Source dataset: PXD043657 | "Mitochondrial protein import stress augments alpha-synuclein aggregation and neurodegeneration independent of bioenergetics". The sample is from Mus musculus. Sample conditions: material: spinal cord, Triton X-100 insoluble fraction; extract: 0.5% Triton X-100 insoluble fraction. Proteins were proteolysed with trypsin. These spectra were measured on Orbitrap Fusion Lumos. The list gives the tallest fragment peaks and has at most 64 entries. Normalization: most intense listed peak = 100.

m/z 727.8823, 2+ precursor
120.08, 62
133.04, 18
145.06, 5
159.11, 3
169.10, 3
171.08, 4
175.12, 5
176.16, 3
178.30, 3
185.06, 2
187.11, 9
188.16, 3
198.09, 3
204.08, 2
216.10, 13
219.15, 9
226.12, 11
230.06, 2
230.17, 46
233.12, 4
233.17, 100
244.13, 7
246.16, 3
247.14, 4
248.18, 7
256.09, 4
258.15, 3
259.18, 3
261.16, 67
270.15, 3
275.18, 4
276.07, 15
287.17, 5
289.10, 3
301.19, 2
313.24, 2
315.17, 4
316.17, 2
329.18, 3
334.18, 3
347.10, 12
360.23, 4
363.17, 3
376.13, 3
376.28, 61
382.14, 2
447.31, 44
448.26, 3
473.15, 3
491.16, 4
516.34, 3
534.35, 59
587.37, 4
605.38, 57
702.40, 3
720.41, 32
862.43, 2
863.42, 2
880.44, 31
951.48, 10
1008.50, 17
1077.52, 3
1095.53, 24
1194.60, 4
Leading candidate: LFVSGAC(+57.02)DASAK(+229.16) [0.99]
Matched intensity: 90%
Bond coverage: 10 of 11
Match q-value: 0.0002
Protein match: Guanine nucleotide-binding protein G(I)/G(S)/G(T) subunit beta-1 (Gnb1, P62874)
Species: Mus musculus
Measured neutral mass: 1453.750 Da
Annotation:
120.08, 62 (F immonium)
133.04, 18 (C(cam) immonium)
145.06, 5 (internal SG)
159.11, 3 (internal VS-CO)
169.10, 3 (internal VS-H2O)
171.08, 4 (n/a)
175.12, 5 (n/a)
176.16, 3 (n/a)
178.30, 3 (n/a)
185.06, 2 (n/a)
187.11, 9 (internal VS)
188.16, 3 (n/a)
198.09, 3 (internal SGA-H2O)
204.08, 2 (n/a)
216.10, 13 (internal SGA)
219.15, 9 (internal FV-CO)
226.12, 11 (internal VSG-H2O)
230.06, 2 (n/a)
230.17, 46 (cleaved tag)
233.12, 4 (n/a)
233.17, 100 (a2)
244.13, 7 (internal VSG)
246.16, 3 (n/a)
247.14, 4 (internal FV)
248.18, 7 (n/a)
256.09, 4 (n/a)
258.15, 3 (n/a)
259.18, 3 (n/a)
261.16, 67 (b2)
270.15, 3 (n/a)
275.18, 4 (n/a)
276.07, 15 (internal C(+57.02)D)
287.17, 5 (n/a)
289.10, 3 (internal GAC(+57.02))
301.19, 2 (n/a)
313.24, 2 (n/a)
315.17, 4 (internal VSGA)
316.17, 2 (internal FVS-H2O)
329.18, 3 (n/a)
334.18, 3 (internal FVS)
347.10, 12 (internal AC(+57.02)D)
360.23, 4 (b3)
363.17, 3 (n/a)
376.13, 3 (internal SGAC(+57.02))
376.28, 61 (y1)
382.14, 2 (n/a)
447.31, 44 (y2)
448.26, 3 (n/a)
473.15, 3 (n/a)
491.16, 4 (n/a)
516.34, 3 (y3-H2O)
534.35, 59 (y3)
587.37, 4 (y4-H2O)
605.38, 57 (y4)
702.40, 3 (y5-H2O)
720.41, 32 (y5)
862.43, 2 (y6-H2O)
863.42, 2 (y6-NH3)
880.44, 31 (y6)
951.48, 10 (y7)
1008.50, 17 (y8)
1077.52, 3 (y9-H2O)
1095.53, 24 (y9)
1194.60, 4 (y10)